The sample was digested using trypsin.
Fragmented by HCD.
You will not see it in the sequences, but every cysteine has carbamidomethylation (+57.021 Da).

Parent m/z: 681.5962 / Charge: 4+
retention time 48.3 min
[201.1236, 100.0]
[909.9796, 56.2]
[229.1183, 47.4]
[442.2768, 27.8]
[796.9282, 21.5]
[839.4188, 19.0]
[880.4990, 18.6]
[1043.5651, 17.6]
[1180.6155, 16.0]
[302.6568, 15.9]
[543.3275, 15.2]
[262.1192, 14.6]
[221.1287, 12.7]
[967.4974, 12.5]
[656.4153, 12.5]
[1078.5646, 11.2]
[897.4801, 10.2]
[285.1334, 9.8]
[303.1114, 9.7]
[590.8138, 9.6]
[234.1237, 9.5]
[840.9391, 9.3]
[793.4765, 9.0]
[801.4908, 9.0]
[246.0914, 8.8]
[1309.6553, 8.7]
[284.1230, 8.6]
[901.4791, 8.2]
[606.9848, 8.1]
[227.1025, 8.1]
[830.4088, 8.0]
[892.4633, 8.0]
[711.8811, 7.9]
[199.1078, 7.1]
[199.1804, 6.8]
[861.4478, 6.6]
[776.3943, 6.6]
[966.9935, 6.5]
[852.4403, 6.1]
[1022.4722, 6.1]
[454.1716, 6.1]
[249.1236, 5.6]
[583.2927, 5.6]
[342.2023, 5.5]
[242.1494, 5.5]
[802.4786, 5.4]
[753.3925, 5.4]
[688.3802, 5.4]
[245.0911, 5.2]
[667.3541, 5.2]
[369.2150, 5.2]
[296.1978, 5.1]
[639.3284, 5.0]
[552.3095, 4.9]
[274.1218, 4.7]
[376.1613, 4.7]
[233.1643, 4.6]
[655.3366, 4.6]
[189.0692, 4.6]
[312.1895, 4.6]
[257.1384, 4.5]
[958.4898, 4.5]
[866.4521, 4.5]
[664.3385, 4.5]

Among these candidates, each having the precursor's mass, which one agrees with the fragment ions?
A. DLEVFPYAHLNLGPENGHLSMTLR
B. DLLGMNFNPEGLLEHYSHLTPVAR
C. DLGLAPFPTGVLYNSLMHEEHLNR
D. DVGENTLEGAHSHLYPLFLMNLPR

B - DLLGMNFNPEGLLEHYSHLTPVAR. How many b and y ions match? 1 for A, 18 for B, 1 for C and 0 for D.

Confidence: confident
Fragment annotation:
int GM: 189.0692
int TP: 199.1078
a2: 201.1236
int PE: 227.1025
b2: 229.1183
int NF-CO: 234.1237
int MN: 246.0914
int NF: 262.1192
int PEG: 284.1230
int GMN: 303.1114
int LTP: 312.1895
b3: 342.2023
int TPVA: 369.2150
int NFN: 376.1613
y4: 442.2768
y5: 543.3275
y10^2+: 590.8138
y16^3+: 606.9848
y11^2+: 655.3366
y6: 656.4153
y12^2+: 711.8811
y7: 793.4765
y14^2+: 796.9282
y15-H2O^2+: 852.4403
y15^2+: 861.4478
y8: 880.4990
y16-NH3^2+: 901.4791
y16^2+: 909.9796
y17-NH3^2+: 958.4898
y17^2+: 966.9935
y17^2+ isotope: 967.4974
y9: 1043.5651
y10: 1180.6155
y11: 1309.6553